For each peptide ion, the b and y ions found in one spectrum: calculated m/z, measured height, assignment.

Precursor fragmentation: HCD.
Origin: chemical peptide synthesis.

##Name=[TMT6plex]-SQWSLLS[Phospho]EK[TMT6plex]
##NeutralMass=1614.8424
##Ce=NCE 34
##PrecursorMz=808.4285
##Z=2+
m/z	INTENSITY	Ion
317.202	63	b1
376.276	98	y1
445.261	100	b2
505.318	55	y2
631.340	72	b3
718.372	82	b4
831.456	59	b5
944.540	32	b6

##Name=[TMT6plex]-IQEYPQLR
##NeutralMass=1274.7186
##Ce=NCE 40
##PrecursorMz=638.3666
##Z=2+
m/z	INTENSITY	Ion
175.119	100	y1
257.161	1	y4^2+
288.203	13	y2
343.254	51	b1
416.262	3	y3
471.313	33	b2
513.314	26	y4
600.355	73	b3
676.378	31	y5
763.419	42	b4
805.420	7	y6
860.472	2	b5
933.479	18	y7
988.530	10	b6

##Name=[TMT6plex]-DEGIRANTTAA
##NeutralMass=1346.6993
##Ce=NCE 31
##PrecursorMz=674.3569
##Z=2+
m/z	INTENSITY	Ion
161.092	13	y2
262.140	5	y3
345.197	50	b1
400.727	24	b5^2+
436.245	5	b6^2+
474.240	34	b2
493.267	16	b7^2+
531.261	8	b3
543.791	13	b8^2+
594.315	61	b9^2+
629.833	100	b10^2+
644.345	18	b4
704.369	11	y7
874.474	29	y9
1003.517	37	y10

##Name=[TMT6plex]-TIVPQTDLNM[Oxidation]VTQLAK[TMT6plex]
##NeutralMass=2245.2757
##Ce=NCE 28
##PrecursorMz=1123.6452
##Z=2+
m/z	INTENSITY	Ion
331.218	17	b1
376.276	20	y1
444.302	49	b2
447.313	13	y2
543.370	100	b3
560.397	9	y3
640.423	1	b4
688.456	7	y4
768.482	5	b5
789.503	13	y5
852.464	8	y13^2+
869.529	4	b6
888.572	5	y6
901.998	2	y14^2+
984.556	11	b7
1035.607	2	y7
1097.640	4	b8
1149.650	3	y8
1211.683	4	b9
1262.734	4	y9
1358.719	2	b10
1377.761	2	y10
1457.787	1	b11
1478.809	2	y11
1606.867	1	y12
1686.893	2	b13
1703.920	17	y13
1802.988	2	y14
1871.015	1	b15

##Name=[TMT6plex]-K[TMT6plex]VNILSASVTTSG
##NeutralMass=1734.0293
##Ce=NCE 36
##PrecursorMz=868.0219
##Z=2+
m/z	INTENSITY	Ion
163.071	7	y2
264.119	4	y3
557.373	64	b6^2+
587.428	8	b1
592.892	61	b7^2+
636.408	100	b8^2+
685.942	9	b9^2+
686.497	7	b2
736.466	9	b10^2+
800.539	11	b3
913.624	13	b4
1026.708	11	b5
1113.740	8	b6
1184.777	5	b7
1271.809	11	b8
1370.877	3	b9

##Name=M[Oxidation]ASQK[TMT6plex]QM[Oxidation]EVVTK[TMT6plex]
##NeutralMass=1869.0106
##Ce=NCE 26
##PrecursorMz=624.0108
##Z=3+
m/z	INTENSITY	Ion
219.080	18	b2
306.112	5	b3
376.276	18	y1
396.218	9	b5^2+
460.247	14	b6^2+
476.273	4	y6^2+
477.323	84	y2
533.765	24	b7^2+
576.392	100	y3
598.286	44	b8^2+
647.820	55	b9^2+
675.460	39	y4
697.354	19	b10^2+
718.931	21	y8^2+
747.878	5	b11^2+
782.960	15	y9^2+
791.428	8	b5
804.503	27	y5
826.476	23	y10^2+
919.487	7	b6
951.538	11	y6
1079.597	4	y7

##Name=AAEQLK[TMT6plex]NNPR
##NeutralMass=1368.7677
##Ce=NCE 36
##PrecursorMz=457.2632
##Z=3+
m/z	INTENSITY	Ion
143.081	44	b2
175.119	62	y1
272.124	9	b3
272.172	35	y2
386.215	9	y3
429.261	60	y5^2+
485.803	87	y6^2+
500.258	35	y4
549.833	63	y7^2+
598.335	9	b9^2+
614.354	100	y8^2+
649.873	30	y9^2+

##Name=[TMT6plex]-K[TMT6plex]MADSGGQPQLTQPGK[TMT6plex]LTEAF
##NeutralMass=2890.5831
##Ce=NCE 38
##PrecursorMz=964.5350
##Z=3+
m/z	INTENSITY	Ion
166.086	4	y1
237.123	2	y2
294.218	2	b1^2+
359.738	2	b2^2+
395.257	2	b3^2+
452.770	46	b4^2+
496.286	5	b5^2+
524.797	7	b6^2+
546.319	6	y8^2+
553.307	21	b7^2+
587.428	14	b1
617.337	100	b8^2+
665.863	12	b9^2+
718.469	6	b2
729.892	34	b10^2+
786.434	6	b11^2+
789.506	5	b3
836.958	2	b12^2+
904.533	21	b4
937.556	4	y6
991.565	3	b5
994.577	7	y7
1048.586	6	b6
1091.630	52	y8
1105.608	14	b7
1219.688	3	y9
1233.666	32	b8
1320.736	6	y10
1433.820	2	y11
1458.777	1	b10

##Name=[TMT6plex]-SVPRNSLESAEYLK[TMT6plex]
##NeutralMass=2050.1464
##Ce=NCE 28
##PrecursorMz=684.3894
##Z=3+
m/z	INTENSITY	Ion
317.202	9	b1
335.216	12	b4^2+
376.276	55	y1
392.237	5	b5^2+
416.271	18	b2
435.753	9	b6^2+
489.360	40	y2
492.295	6	b7^2+
556.817	77	b8^2+
600.333	21	b9^2+
635.851	31	b10^2+
652.423	57	y3
700.373	100	b11^2+
781.466	28	y4
781.904	44	b12^2+
818.449	19	y12^2+
838.446	22	b13^2+
852.503	12	y5
867.983	6	y13^2+
939.535	37	y6